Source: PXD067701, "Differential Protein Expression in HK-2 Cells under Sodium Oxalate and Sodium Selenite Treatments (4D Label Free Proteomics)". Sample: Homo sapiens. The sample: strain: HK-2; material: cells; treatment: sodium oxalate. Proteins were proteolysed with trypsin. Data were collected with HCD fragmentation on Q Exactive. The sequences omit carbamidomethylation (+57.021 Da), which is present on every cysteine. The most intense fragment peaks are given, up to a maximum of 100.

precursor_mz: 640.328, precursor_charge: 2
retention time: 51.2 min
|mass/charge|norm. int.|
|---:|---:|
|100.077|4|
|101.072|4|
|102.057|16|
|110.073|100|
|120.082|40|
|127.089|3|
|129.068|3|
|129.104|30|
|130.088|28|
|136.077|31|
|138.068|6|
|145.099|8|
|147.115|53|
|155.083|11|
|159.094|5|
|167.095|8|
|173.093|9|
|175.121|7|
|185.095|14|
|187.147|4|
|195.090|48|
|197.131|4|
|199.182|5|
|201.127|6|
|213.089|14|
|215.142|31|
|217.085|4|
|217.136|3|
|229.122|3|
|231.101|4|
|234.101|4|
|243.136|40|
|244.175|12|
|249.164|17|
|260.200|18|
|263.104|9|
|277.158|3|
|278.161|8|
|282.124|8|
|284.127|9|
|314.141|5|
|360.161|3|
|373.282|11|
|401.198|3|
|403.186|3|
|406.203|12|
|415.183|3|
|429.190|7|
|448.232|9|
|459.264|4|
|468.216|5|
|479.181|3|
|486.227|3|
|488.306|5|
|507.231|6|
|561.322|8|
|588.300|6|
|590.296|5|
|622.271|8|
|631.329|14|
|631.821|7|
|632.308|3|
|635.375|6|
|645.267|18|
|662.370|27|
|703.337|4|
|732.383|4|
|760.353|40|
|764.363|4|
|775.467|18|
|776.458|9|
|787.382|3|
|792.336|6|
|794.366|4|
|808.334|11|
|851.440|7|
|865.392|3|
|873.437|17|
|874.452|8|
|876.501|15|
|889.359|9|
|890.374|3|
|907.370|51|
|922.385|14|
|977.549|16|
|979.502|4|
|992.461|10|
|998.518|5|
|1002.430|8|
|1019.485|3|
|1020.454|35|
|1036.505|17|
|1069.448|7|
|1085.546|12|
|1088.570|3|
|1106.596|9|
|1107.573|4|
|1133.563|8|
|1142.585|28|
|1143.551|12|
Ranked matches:
1. ALDTM(ox)N(-nh3)FDIIK (more likely than not, 80%)
2. another sequence or form (less likely, 20%)
Matched peaks: y(1) = 147.115, y(2) = 260.200, y(3) = 373.282, y(4) = 488.306, y(5) = 635.375, y(6) = 732.383, b(4) = 401.198, b(6) = 645.267, b(7) = 792.336, b(8) = 907.370, b(9) = 1020.454, y(1)-H2O = 129.104, y(1)-NH3 = 130.088, b(8)-H2O = 889.359, b(9)-H2O = 1002.430, imm(F) = 120.082